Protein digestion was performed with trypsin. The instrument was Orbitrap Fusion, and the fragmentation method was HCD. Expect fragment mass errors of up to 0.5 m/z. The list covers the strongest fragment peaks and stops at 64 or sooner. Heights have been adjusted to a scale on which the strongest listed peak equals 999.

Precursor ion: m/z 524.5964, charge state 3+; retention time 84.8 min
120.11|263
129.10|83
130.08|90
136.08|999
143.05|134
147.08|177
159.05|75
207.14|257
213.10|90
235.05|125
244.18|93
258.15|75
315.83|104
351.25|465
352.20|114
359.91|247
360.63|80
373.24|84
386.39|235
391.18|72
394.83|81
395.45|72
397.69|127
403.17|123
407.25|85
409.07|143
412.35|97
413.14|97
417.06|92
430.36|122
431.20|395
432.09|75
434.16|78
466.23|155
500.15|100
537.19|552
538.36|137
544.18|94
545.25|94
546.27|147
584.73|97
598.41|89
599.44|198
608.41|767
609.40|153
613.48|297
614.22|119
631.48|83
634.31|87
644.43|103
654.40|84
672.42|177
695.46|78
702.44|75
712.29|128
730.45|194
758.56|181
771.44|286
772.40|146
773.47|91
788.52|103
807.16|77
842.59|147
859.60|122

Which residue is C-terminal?
K, lysine.

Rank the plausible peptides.
IPDFASVAYAADGFK (99%)

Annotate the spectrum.
120.11 = imm. F | 136.08 = imm. Y | 147.08 = y1 | 351.25 = y3 | 352.20 = y3 isotope | 386.39 = y7++ | 466.23 = y4 | 537.19 = y5 | 538.36 = y5 isotope | 544.18 = b5 | 608.41 = y6 | 609.40 = y6 isotope | 730.45 = b7 | 771.44 = y7 | 772.40 = y7 isotope | 842.59 = y8

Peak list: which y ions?
y1, y3, y4, y5, y6, y7 and y8.

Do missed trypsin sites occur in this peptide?
Zero.

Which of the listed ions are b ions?
b5 and b7.

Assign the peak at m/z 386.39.
The ion y7++ gives the peak at m/z 386.39; it corresponds to the last 7 residues (YAADGFK), charge 2+.